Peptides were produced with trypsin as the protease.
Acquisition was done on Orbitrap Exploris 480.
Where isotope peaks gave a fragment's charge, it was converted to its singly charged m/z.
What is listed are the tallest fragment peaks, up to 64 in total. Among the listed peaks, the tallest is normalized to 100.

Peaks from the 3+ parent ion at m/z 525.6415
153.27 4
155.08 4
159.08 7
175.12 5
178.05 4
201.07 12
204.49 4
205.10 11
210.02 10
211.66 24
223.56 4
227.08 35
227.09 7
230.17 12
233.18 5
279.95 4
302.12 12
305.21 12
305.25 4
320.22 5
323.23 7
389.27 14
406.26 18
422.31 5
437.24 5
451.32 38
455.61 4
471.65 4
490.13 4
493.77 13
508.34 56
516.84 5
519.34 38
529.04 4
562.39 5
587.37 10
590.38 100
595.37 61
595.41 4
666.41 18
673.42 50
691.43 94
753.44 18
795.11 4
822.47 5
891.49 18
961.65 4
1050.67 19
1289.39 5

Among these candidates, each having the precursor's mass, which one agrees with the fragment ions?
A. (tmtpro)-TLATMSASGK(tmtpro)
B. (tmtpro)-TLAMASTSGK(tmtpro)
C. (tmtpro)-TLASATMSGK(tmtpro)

It's A: (tmtpro)-TLATMSASGK(tmtpro).

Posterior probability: 99%
Explained peaks:
m/z 159.08: internal SA
m/z 305.21: intact tag
m/z 406.26: b1
m/z 451.32: y1
m/z 508.34: y2
m/z 519.34: b2
m/z 562.39: a3
m/z 590.38: b3
m/z 595.37: y3
m/z 666.41: y4
m/z 673.42: b4-H2O
m/z 691.43: b4
m/z 753.44: y5
m/z 822.47: b5
m/z 891.49: b6-H2O